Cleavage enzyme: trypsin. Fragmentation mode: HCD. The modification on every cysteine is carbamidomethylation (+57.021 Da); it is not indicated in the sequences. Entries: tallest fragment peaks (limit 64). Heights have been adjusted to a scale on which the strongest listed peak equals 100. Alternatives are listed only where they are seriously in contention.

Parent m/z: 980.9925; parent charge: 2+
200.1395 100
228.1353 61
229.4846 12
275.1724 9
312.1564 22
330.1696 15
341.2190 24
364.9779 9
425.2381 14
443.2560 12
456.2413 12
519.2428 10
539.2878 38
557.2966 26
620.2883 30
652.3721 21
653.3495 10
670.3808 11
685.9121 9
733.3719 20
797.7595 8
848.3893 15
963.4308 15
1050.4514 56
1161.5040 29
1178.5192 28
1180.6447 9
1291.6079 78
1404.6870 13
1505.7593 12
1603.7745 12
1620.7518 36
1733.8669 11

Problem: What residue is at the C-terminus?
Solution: K (lysine).

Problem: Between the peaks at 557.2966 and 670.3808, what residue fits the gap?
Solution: The observed gap, 113.0842, agrees with the residue mass of leucine or isoleucine (L/I), 113.0841.

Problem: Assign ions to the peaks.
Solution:
a2 200.1395
b2 228.1353
y2 275.1724
IDT-H2O internal 312.1564
IDT internal 330.1696
b3 341.2190
b4 456.2413
y4 519.2428
b5-H2O 539.2878
b5 557.2966
y5 620.2883
b6-H2O 652.3721
b6-NH3 653.3495
b6 670.3808
y6 733.3719
y7 848.3893
y8 963.4308
y9 1050.4514
y10-NH3 1161.5040
y10 1178.5192
y11 1291.6079
y12 1404.6870
y13 1505.7593
y14 1620.7518
y15 1733.8669

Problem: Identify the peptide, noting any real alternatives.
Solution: {"NIIDTILQSDDITDEQK": 0.99}